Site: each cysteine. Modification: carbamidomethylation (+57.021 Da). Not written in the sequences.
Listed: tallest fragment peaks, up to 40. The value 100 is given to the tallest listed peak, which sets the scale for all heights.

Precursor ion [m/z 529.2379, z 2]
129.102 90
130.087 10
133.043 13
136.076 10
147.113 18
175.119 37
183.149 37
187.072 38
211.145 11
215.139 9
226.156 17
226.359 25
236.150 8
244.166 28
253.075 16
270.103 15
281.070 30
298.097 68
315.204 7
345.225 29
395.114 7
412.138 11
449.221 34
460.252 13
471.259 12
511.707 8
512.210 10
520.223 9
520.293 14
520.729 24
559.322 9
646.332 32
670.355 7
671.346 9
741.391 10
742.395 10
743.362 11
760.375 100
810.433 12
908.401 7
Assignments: 133.043 is a1+, 175.119 is y1+, 187.072 is internal-DA, 270.103 is a2+, 298.097 is b2+, 345.225 is y3+, 395.114 is b3-NH3+, 412.138 is b3+, 449.221 is y7++, 460.252 is y4+, 646.332 is y5+, 760.375 is y6+
Candidate sequences:
- CHNWDAVR | 0.99
Modifications: only the fixed ones; Molecular formula: C44H64N16O13S; Calculated mass: 1056.4559 Da; Precursor error: +5.0 ppm; Backbone bonds with an ion: 6 of 7; Precursor neutral mass: 1056.461 Da

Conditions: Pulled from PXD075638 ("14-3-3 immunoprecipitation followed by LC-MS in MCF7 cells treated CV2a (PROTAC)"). The sample was obtained from Homo sapiens. Recorded for this sample: strain: MCF7; material: cells; extract: pan-14-3-3 immunoprecipitation. Proteolysis: trypsin. Peptides were fragmented with HCD and the spectra were recorded on Orbitrap Exploris 480.